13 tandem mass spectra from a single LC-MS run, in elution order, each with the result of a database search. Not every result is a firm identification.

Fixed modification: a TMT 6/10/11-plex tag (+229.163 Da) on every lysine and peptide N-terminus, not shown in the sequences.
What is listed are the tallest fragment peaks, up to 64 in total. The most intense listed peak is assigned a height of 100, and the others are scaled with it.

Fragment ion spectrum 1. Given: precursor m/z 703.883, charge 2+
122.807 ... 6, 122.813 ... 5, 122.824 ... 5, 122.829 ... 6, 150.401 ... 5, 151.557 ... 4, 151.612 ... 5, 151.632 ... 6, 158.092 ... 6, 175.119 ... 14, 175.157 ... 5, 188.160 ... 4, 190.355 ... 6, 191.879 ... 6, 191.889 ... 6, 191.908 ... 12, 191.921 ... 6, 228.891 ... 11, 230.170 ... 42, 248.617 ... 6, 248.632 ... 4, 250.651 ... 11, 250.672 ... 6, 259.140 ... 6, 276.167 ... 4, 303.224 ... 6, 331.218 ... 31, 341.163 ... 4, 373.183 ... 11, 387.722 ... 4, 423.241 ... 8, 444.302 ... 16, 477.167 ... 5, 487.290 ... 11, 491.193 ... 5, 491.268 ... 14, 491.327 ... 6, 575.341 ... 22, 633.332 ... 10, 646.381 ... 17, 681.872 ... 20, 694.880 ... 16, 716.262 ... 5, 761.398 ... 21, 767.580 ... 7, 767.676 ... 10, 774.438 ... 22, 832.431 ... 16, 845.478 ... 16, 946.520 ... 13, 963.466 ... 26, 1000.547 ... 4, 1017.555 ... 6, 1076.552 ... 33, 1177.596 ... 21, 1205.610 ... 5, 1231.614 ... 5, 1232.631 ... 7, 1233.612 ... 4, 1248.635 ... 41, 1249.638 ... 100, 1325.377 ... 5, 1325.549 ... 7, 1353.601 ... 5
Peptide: TLMAQATANTR (near certain, 99%)
Peak labels:
ion	m/z
y1-NH3	158.092
y1	175.119
cleaved tag	230.170
y2-NH3	259.140
y2	276.167
a1	303.224
b1	331.218
y3-NH3	373.183
b2	444.302
b3	575.341
y6	633.332
b4	646.381
p-H2O^2	694.880
y7	761.398
b5	774.438
y8	832.431
b6	845.478
b7	946.520
y9	963.466
b8	1017.555
y10	1076.552

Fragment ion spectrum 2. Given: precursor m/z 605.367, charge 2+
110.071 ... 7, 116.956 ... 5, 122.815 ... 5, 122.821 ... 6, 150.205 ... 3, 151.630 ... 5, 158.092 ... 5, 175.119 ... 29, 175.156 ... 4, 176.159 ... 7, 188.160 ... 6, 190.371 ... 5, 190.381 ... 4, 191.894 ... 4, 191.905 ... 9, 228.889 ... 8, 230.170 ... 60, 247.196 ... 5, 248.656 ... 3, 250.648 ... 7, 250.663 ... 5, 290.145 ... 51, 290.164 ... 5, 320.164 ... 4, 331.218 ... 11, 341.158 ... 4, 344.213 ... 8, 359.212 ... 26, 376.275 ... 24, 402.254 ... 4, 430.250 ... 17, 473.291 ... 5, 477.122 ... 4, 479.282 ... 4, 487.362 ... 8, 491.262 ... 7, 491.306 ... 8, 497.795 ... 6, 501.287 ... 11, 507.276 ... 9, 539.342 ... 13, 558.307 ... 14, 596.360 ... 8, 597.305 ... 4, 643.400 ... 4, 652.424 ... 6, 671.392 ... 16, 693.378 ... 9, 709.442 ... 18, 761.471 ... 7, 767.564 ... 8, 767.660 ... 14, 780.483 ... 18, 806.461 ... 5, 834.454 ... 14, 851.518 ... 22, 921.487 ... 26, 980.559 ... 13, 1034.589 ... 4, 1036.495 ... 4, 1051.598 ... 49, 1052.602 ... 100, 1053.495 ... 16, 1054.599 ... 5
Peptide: EAAGLYK (near certain, 99%)
Peak labels:
ion	m/z
cleaved tag	230.170
a1	331.218
b1	359.212
y1	376.275
a2	402.254
b2	430.250
a3	473.291
b3	501.287
y2	539.342
b4	558.307
p-H2O^2	596.360
a5	643.400
y3	652.424
b5	671.392
y4	709.442
y5	780.483
a6	806.461
b6	834.454
y6	851.518

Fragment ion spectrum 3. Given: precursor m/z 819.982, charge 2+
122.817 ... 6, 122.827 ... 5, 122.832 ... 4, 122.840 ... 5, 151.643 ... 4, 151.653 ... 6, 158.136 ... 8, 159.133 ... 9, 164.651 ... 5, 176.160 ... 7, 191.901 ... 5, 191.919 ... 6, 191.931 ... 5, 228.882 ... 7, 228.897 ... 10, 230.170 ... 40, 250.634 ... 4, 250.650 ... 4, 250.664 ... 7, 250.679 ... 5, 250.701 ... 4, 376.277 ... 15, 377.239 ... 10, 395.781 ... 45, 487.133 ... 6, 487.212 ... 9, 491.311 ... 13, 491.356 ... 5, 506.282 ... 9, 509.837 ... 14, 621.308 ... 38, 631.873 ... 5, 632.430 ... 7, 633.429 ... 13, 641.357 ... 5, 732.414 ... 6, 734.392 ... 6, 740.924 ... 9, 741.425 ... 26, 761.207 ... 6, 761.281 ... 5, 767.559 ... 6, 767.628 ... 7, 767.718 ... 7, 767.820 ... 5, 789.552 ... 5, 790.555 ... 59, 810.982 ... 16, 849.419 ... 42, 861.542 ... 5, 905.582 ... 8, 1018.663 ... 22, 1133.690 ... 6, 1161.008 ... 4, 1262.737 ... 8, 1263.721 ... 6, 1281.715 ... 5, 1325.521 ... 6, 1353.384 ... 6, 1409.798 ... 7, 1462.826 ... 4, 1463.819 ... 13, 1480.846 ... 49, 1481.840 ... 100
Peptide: FEDLDGKK (very likely, 90%)
Peak labels:
ion	m/z
cleaved tag	230.170
y1	376.277
b1	377.239
b2	506.282
y5^2	509.837
b3	621.308
y7^2	631.873
b4	734.392
y3	790.555
p-H2O^2	810.982
b5	849.419
y4	905.582
y5	1018.663
y6	1133.690
y7	1262.737

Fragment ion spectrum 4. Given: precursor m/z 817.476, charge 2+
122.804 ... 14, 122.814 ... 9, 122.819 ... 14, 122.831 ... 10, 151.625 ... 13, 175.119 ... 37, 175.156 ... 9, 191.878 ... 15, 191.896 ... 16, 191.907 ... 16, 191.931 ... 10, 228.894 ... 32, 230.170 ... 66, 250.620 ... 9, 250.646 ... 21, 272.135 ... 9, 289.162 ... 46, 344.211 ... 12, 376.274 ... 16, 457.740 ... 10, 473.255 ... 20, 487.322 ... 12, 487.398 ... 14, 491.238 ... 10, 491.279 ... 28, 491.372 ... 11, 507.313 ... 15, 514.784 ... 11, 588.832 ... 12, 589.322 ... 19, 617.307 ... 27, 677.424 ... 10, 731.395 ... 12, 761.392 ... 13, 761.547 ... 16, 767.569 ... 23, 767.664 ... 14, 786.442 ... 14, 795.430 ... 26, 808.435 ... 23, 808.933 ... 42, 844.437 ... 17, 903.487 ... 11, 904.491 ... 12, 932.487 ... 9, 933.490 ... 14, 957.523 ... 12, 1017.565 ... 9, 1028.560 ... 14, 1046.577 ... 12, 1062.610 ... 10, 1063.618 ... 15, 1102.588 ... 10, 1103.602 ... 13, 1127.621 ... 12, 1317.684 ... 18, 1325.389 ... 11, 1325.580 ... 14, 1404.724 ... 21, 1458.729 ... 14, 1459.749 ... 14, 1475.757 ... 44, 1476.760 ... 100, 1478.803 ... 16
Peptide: NEVSGQIAVMK (very likely, 90%)
Peak labels:
ion	m/z
cleaved tag	230.170
b1	344.211
y1	376.274
b2	473.255
y2	507.313
y4	677.424
b6	844.437
b7	957.523
b8	1028.560
y8	1062.610
b9	1127.621
Probable co-eluting peptide: SGNEITTLGLENR/2 at m/z 816.94, with y1 175.119, y2 289.162, b4 617.307, y8 903.487, b7 932.487, b9 1102.588

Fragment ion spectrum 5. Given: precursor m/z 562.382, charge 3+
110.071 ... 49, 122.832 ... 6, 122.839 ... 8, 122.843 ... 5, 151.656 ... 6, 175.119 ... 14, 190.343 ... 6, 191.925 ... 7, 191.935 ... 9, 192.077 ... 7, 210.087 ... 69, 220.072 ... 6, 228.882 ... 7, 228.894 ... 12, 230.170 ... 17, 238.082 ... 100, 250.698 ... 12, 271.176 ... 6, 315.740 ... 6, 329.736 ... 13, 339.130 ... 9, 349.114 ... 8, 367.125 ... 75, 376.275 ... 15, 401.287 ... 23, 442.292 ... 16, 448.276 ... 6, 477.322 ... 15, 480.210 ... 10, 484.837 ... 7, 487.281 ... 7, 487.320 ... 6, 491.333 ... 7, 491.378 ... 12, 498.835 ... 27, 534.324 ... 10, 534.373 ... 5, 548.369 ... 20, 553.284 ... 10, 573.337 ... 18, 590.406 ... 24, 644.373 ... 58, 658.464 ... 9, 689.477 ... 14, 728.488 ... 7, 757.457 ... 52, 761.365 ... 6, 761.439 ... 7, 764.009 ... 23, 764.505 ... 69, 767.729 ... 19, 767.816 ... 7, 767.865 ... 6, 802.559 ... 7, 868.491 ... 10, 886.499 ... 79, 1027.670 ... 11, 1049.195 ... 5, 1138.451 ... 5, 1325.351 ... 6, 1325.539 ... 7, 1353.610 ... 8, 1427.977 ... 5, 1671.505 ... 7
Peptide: AKPQLVLTK (near certain, 99%)
Peak labels:
ion	m/z
cleaved tag	230.170
b2^2	329.736
y1	376.275
b4^2	442.292
y2	477.322
b5^2	498.835
b6^2	548.369
y3	590.406
b2	658.464
y4	689.477
y5	802.559
y7	1027.670

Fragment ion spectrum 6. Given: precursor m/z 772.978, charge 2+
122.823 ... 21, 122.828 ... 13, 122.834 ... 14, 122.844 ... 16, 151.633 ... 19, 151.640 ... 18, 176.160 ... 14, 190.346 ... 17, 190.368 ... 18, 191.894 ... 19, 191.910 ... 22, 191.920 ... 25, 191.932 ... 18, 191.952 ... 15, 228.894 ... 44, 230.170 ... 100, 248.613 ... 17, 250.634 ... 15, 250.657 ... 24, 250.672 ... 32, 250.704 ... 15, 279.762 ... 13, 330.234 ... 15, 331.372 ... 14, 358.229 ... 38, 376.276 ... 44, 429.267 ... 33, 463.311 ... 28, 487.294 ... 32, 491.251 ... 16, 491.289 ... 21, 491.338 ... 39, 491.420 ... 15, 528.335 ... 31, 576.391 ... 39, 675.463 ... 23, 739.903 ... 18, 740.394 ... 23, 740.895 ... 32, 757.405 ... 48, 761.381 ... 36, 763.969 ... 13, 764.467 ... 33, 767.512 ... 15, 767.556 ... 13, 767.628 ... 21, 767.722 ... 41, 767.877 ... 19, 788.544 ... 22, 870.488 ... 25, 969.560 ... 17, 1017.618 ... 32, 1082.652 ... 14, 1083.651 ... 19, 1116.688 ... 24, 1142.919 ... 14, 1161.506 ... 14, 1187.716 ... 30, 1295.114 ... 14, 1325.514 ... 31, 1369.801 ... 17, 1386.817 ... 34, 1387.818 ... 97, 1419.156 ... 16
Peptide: QAVNDLVLSK (near certain, 99%)
Peak labels:
ion	m/z
cleaved tag	230.170
a1	330.234
b1	358.229
y1	376.276
b2	429.267
y2	463.311
b3	528.335
y3	576.391
y4	675.463
b5	757.405
p-H2O^2	763.969
p-NH3^2	764.467
y5	788.544
b6	870.488
b7	969.560
y7	1017.618
b8	1082.652
y8	1116.688
y9	1187.716

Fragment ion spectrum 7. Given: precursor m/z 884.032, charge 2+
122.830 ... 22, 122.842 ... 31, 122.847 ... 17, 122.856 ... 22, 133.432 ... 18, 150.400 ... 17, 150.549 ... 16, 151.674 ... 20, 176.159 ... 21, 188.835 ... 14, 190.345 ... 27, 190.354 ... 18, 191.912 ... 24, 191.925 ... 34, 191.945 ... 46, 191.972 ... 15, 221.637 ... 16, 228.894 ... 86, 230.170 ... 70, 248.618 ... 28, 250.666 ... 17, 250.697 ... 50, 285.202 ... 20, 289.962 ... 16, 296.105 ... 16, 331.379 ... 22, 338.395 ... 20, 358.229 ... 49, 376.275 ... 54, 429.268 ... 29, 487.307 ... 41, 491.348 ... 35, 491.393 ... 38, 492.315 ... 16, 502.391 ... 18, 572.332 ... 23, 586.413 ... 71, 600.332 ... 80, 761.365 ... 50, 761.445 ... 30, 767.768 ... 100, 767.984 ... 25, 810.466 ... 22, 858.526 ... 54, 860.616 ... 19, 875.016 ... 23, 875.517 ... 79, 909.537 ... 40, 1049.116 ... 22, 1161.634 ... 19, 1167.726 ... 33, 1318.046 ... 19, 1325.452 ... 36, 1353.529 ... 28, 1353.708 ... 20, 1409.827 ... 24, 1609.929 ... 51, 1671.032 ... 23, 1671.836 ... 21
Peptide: QAGNPLVSANPLK (near certain, 99%)
Peak labels:
ion	m/z
cleaved tag	230.170
b1	358.229
y1	376.275
b2	429.268
a4	572.332
y3	586.413
b4	600.332
b6	810.466
y6	858.526
p-H2O^2	875.016
p-NH3^2	875.517
b7	909.537
y9	1167.726
y12	1409.827

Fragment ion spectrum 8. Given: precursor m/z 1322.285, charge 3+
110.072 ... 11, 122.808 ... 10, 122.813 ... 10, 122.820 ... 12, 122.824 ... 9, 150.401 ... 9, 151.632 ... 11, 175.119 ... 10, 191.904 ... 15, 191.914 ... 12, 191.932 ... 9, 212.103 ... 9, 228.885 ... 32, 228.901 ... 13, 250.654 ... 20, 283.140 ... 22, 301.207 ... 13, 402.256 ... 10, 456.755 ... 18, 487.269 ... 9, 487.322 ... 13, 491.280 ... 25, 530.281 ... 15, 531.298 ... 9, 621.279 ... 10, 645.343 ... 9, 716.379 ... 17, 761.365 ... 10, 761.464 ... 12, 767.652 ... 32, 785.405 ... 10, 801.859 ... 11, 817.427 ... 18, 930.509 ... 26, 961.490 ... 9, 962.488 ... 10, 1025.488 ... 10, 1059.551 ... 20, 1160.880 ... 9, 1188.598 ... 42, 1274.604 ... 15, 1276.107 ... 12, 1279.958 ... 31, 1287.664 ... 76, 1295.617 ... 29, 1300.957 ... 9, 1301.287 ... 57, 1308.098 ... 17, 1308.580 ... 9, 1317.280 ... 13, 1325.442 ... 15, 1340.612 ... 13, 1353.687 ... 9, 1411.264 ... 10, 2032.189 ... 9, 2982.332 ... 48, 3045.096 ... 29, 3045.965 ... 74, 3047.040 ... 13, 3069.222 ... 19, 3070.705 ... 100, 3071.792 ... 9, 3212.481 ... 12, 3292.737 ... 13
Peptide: ATENATIEEVPNAMIEQEVHNQM(ox)DQYLGNM(ox)QR (toss-up, 60%) / ATENATIEEVPNAM(ox)IEQEVHNQMDQYLGNM(ox)QR (long shot, 30%)
Same sequence; the site is what is uncertain.
Peak labels, assuming the first:
ion	m/z
Imm-H	110.072
y1	175.119
int. PNA	283.140
b1	301.207
b2	402.256
b3	531.298
y5	621.279
b4	645.343
b5	716.379
b6	817.427
b7	930.509
y8-CH4SO	961.490
y8-CH4SO+i	962.488
y8	1025.488
b8	1059.551
b9	1188.598
b10	1287.664
p-CH4SO^3	1300.957

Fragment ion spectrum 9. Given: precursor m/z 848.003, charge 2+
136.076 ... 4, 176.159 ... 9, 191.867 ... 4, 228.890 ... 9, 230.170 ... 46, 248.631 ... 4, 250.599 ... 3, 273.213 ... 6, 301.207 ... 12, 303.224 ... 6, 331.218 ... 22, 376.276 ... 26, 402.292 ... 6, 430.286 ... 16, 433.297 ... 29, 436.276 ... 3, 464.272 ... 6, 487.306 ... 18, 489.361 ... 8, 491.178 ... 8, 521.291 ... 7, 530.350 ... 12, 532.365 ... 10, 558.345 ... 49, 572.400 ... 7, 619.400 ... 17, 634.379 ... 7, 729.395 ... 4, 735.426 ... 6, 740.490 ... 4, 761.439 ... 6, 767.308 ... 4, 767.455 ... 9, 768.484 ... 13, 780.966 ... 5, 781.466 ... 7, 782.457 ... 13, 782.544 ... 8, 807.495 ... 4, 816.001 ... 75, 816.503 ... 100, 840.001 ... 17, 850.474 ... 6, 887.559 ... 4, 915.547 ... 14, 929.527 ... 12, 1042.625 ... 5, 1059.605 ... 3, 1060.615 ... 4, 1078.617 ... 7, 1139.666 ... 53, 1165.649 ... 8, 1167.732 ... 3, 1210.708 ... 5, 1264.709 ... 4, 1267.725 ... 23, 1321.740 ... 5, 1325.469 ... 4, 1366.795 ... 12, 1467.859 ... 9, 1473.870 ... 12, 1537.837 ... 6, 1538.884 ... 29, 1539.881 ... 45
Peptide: AYGLTNPLM(ox)LK (very likely, 90%)
Peak labels:
ion	m/z
Imm-Y	136.076
cleaved tag	230.170
a1	273.213
b1	301.207
y1	376.276
a2	436.276
b2	464.272
y2	489.361
b3	521.291
y3-CH4SO	572.400
b4	634.379
b5	735.426
p-CH4SO^2	816.001
p-CH4SO^2+i	816.503
b8	1059.605
b8+i	1060.615
y9-CH4SO	1167.732

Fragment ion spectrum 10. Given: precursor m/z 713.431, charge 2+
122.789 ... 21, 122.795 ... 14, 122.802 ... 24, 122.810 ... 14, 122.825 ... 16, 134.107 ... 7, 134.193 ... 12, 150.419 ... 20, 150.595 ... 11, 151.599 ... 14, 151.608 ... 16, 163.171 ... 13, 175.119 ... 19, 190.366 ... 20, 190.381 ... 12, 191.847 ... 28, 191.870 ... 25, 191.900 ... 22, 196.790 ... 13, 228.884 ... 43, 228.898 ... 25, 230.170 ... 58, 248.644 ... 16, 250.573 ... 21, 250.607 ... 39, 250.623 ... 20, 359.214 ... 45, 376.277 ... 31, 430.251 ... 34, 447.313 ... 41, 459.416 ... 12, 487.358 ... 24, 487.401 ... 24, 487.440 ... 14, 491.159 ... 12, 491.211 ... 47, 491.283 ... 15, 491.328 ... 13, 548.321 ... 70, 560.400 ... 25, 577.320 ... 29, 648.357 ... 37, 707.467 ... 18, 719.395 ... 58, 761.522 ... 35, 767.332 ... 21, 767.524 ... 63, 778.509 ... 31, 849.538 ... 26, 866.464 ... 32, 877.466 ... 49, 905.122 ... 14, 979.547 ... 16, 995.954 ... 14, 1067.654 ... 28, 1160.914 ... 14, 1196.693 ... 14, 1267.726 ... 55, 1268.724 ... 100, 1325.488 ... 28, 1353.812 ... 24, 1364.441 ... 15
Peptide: EAFAAFIAK (near certain, 99%)
Peak labels:
ion	m/z
cleaved tag	230.170
b1	359.214
y1	376.277
b2	430.251
y2	447.313
y3	560.400
b3	577.320
b4	648.357
y4	707.467
b5	719.395
y5	778.509
y6	849.538
b6	866.464
b7	979.547
y8	1067.654

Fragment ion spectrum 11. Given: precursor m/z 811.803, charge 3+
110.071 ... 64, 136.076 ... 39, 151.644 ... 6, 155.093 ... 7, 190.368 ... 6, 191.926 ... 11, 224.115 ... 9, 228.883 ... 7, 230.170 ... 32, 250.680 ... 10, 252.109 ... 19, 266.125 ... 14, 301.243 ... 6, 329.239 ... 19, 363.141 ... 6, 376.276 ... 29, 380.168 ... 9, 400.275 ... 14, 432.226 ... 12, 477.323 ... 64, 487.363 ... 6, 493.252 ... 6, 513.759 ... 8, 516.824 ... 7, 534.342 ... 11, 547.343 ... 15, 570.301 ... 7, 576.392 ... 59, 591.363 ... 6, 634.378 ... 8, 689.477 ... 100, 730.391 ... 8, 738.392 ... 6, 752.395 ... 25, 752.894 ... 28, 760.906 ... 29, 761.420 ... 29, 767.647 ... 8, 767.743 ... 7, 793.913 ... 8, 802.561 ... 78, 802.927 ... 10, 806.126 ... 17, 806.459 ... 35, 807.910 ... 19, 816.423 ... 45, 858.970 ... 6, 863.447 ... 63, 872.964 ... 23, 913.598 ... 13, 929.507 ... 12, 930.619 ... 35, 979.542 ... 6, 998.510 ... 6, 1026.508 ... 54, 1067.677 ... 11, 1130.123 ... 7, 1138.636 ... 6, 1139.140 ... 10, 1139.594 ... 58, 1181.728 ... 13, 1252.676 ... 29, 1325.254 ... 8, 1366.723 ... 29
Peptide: VAFSNDYLINHQILVTK (near certain, 99%)
Peak labels:
ion	m/z
Imm-H	110.071
Imm-Y	136.076
int. NH-CO	224.115
cleaved tag	230.170
int. NH	252.109
int. HQ	266.125
a1	301.243
b1	329.239
y1	376.276
int. NHQ	380.168
b2	400.275
y2	477.323
int. INHQ	493.252
y7^2	534.342
b3	547.343
y3	576.392
y8^2	591.363
b4	634.378
y4	689.477
b11^2	752.395
b11^2+i	752.894
y5	802.561
p-NH3^3	806.126
p-NH3^3+i	806.459
b12-NH3^2	807.910
b12^2	816.423
b6	863.447
b13^2	872.964
y6-NH3	913.598
b14^2	929.507
y6	930.619
a7	998.510
b7	1026.508
y7	1067.677
b8	1139.594
y8	1181.728
b9	1252.676
b10	1366.723

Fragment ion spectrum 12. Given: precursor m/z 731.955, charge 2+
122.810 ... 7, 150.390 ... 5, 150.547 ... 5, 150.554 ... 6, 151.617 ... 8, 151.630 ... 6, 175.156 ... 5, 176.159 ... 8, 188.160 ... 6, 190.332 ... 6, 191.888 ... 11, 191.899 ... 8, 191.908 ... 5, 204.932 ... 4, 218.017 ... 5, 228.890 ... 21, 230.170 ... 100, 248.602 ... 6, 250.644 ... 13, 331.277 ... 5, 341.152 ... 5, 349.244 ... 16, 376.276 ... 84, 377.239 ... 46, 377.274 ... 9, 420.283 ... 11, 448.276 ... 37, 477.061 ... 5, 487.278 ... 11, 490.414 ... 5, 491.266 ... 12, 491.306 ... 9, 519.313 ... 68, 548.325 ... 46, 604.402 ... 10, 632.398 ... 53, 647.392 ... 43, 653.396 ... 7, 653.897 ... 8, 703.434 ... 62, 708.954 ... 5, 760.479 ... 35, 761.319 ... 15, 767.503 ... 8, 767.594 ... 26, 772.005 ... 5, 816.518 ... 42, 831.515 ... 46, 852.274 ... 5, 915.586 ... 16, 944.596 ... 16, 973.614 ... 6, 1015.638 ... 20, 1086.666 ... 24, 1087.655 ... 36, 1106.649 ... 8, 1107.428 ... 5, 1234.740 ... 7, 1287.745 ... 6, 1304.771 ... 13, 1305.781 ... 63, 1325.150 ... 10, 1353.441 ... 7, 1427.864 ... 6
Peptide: FAAIAIVGDK (near certain, 99%)
Peak labels:
ion	m/z
cleaved tag	230.170
a1	349.244
y1	376.276
b1	377.239
a2	420.283
b2	448.276
y2	491.306
b3	519.313
y3	548.325
a4	604.402
b4	632.398
y4	647.392
b5	703.434
y5	760.479
b6	816.518
y6	831.515
b7	915.586
y7	944.596
y8	1015.638
y9	1086.666

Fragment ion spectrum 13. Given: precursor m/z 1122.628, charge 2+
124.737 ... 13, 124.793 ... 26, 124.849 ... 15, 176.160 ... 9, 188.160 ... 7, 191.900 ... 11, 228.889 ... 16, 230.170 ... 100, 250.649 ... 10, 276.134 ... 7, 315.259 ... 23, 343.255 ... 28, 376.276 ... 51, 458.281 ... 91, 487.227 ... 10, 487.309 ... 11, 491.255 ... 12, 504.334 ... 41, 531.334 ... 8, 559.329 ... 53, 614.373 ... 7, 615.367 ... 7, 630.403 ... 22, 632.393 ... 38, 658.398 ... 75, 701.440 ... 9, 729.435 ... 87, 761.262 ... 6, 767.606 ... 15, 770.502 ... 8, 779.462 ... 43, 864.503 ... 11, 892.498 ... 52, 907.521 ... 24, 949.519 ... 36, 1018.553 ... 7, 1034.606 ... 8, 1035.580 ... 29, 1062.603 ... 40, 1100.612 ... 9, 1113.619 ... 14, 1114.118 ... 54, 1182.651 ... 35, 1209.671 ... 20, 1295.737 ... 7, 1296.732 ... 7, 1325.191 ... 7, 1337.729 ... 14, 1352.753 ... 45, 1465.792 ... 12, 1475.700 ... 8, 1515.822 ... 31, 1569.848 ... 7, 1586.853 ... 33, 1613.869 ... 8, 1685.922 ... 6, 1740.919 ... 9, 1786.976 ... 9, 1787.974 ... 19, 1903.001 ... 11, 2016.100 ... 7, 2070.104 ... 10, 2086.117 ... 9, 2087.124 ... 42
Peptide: LDTVAYGLFQQFQQK (near certain, 99%)
Peak labels:
ion	m/z
cleaved tag	230.170
int. FQ	276.134
a1	315.259
b1	343.255
y1	376.276
b2	458.281
y2-NH3	487.309
y2	504.334
a3	531.334
b3	559.329
y3-NH3	615.367
a4	630.403
y3	632.393
b4	658.398
a5	701.440
b5	729.435
y4	779.462
a6	864.503
b6	892.498
y5	907.521
b7	949.519
y6-NH3	1018.553
a8	1034.606
y6	1035.580
b8	1062.603
p-H2O^2	1113.619
p-NH3^2	1114.118
y7	1182.651
b9	1209.671
y8	1295.737
y8+i	1296.732
b10	1337.729
y9	1352.753
b11	1465.792
y10	1515.822
y11	1586.853
y12	1685.922
b13	1740.919
y13	1786.976
y13+i	1787.974

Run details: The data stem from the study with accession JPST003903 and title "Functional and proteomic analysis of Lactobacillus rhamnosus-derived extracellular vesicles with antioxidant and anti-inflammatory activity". The origin of the sample is Lacticaseibacillus rhamnosus. Sample details: strain: BS-Pro-8 (KCTC 15876BP); material: bacterial vesicles (extracellular vesicles and cell-derived vesicles, pooled); method: TMT 6-plex, nano-LC C18, Orbitrap Exploris 480; tmt channels: extracellular vesicles and cell-derived vesicles. Digested with trypsin. Fragmentation was carried out by HCD.